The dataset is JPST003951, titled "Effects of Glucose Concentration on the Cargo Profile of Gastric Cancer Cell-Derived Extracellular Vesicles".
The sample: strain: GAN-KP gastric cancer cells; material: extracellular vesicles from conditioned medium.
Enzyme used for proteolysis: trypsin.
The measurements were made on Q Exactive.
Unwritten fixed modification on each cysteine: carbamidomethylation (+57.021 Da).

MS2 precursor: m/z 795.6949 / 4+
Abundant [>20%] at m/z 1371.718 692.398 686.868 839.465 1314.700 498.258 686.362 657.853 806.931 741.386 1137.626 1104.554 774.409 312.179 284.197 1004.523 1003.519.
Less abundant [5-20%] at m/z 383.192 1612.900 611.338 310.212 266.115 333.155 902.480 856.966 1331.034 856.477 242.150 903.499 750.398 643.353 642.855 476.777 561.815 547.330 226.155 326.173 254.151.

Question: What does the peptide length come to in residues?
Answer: Residues: 28.

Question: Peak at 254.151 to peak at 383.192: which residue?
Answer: The spacing comes out at 129.041. That corresponds to glutamate (E), residue mass 129.043.

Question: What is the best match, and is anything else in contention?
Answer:
1. GPVEPLVFLANFALVLQGPLTTQYLWHR	confident, 99%

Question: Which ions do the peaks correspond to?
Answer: y(2) (312.179), y(3) (498.258), y(4) (611.338), y(5) (774.409), y(6) (902.480), y(7) (1003.519), y(8) (1104.554), y(10) (1314.700), y(10) 2+ (657.853), y(11) (1371.718), y(11) 2+ (686.362), y(12) 2+ (750.398), y(13) 2+ (806.931), y(14) 2+ (856.477), b(3) (254.151), b(4) (383.192), b(7) (692.398), b(8) (839.465), b(11) (1137.626), y(12)-H2O 2+ (741.386), a(3) (226.155), LQ internal (242.150), ALV internal (284.197), PLV internal (310.212), PVE internal (326.173), ANF internal (333.155), y(11) 2+ 13C (686.868)

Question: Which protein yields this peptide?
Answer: Proton-coupled folate transporter (Slc46a1, Q6PEM8), residues 23 to 50.

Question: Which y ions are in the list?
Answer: y2, y3, y4, y5, y6, y7, y8, y10, y11, y12, y13 and y14.